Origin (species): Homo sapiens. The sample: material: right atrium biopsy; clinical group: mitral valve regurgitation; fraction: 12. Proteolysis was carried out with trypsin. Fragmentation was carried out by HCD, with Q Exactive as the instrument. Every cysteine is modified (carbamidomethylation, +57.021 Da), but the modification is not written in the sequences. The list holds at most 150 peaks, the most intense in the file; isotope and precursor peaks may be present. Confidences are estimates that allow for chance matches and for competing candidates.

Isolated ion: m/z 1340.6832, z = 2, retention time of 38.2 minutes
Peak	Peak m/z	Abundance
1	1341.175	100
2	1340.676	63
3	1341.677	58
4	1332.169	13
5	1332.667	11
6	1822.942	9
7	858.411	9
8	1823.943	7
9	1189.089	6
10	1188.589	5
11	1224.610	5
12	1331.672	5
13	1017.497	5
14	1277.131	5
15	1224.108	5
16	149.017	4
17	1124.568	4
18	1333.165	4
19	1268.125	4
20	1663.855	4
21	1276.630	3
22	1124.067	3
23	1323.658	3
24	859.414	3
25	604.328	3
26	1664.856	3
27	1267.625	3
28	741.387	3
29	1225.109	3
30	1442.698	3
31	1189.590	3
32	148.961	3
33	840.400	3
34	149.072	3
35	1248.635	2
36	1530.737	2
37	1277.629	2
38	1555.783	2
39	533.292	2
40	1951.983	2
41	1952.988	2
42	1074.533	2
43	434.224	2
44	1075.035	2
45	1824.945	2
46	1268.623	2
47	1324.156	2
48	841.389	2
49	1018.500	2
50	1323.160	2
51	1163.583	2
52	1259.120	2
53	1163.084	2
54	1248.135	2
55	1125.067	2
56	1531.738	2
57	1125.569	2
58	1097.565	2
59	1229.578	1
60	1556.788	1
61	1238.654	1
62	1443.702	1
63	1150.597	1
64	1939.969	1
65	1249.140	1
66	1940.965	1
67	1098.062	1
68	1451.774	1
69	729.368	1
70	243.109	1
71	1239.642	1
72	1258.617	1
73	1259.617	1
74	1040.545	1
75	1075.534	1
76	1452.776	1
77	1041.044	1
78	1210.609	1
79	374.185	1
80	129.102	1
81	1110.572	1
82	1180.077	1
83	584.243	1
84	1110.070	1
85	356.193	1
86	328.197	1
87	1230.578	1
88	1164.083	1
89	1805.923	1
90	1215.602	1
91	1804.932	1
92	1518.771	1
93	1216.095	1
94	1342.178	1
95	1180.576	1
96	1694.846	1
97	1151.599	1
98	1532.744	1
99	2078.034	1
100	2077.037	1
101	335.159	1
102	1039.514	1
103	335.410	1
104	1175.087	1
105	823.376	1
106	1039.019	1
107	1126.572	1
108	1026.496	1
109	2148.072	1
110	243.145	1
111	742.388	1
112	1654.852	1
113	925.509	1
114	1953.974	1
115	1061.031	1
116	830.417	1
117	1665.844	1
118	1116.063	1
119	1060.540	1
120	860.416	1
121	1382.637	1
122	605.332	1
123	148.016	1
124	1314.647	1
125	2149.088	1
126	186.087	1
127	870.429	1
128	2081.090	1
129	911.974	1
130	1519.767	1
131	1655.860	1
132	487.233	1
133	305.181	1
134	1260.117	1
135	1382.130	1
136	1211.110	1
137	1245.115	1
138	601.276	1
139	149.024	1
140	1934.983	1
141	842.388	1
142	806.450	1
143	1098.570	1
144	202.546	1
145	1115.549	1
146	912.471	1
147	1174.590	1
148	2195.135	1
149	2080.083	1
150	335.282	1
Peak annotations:
y3 +ASK: 305.18
y4 +E: 434.22
y5 +V: 533.29
y6 +A: 604.33
y7 +H: 741.39
y8 +E: 870.43
y9 +F: 1017.50
y11 +PD: 1229.58
y13 +GR: 1442.70
y14 +I: 1555.78
y15 +V: 1654.85
y17 +PA: 1822.94
y17 2+: 911.97
y18 +E: 1951.98
y19 +K: 2080.08
y19 2+: 1040.55
y20 2+ +N: 1097.57
y21 2+ +M: 1163.08
y23 2+ +GI: 1248.14
b2 +GQ: 186.09
b3 +G: 243.11
b4 +I: 356.19
b5 +M: 487.23
b6 +N: 601.28
b7 +K: 729.37
b8 +E: 858.41
b10 +PA: 1026.50
b12 +VI: 1238.65
b14 +GR: 1451.77
b16 +PD: 1663.86
b18 +FE: 1939.97
b19 +H: 2077.04
b19 2+: 1039.02
b20 +A: 2148.07
b20 2+: 1074.53
b21 2+ +V: 1124.07
b22 2+ +E: 1188.59
b23 2+ +A: 1224.11
b24 2+ +S: 1267.63
y1-H2O: 129.10
y17-H2O: 1804.93
y22-H2O 2+: 1210.61
b6-NH3: 584.24
b8-H2O: 840.40
b8-NH3: 841.39
b21-NH3 2+: 1115.55
b22-NH3 2+: 1180.08
b23-NH3 2+: 1215.60
b24-H2O 2+: 1258.62
b24-NH3 2+: 1259.12
a4: 328.20
a8: 830.42
prec-H2O 2+: 1331.67
prec-NH3 2+: 1332.17
prec 2+: 1340.68
int. NK: 243.15
int. MNK: 374.19
y6 isotope: 605.33
y7 isotope: 742.39
b8-NH3 isotope: 842.39
b8 isotope: 859.41
b8 2nd isotope: 860.42
y17 2+ isotope: 912.47
y9 isotope: 1018.50
b19 2+ isotope: 1039.51
y19 2+ isotope: 1041.04
b20 2+ isotope: 1075.04
b20 2+ 2nd isotope: 1075.53
y20 2+ isotope: 1098.06
y20 2+ 2nd isotope: 1098.57
b21 2+ isotope: 1124.57
b21 2+ 2nd isotope: 1125.07
b21 2+ 3rd isotope: 1125.57
y21 2+ isotope: 1163.58
y21 2+ 2nd isotope: 1164.08
b22-NH3 2+ isotope: 1180.58
b22 2+ isotope: 1189.09
b22 2+ 2nd isotope: 1189.59
y22-H2O 2+ isotope: 1211.11
b23-NH3 2+ isotope: 1216.10
b23 2+ isotope: 1224.61
b23 2+ 2nd isotope: 1225.11
y11 isotope: 1230.58
y23 2+ isotope: 1248.64
y23 2+ 2nd isotope: 1249.14
b24-NH3 2+ isotope: 1259.62
b24-NH3 2+ 2nd isotope: 1260.12
b24 2+ isotope: 1268.13
b24 2+ 2nd isotope: 1268.62
prec-NH3 2+ isotope: 1332.67
prec-NH3 2+ 2nd isotope: 1333.17
prec 2+ isotope: 1341.18
prec 2+ 2nd isotope: 1341.68
prec 2+ 3rd isotope: 1342.18
y13 isotope: 1443.70
b14 isotope: 1452.78
y14 isotope: 1556.79
y15 isotope: 1655.86
b16 isotope: 1664.86
y17-H2O isotope: 1805.92
y17 isotope: 1823.94
y17 2nd isotope: 1824.95
b18 isotope: 1940.97
y18 isotope: 1952.99
b19 isotope: 2078.03
y19 isotope: 2081.09
b20 isotope: 2149.09
Potential peptides:
  GQGIMNKEPAVIGRPDFEHAVEASK	0.99
PTMs: none
Theoretical neutral mass: 2679.3439 Da
Explained intensity: 89%
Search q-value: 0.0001
Protein match: Nebulette (NEBL, O76041)
Species: Homo sapiens
Neutral mass: 2679.352 Da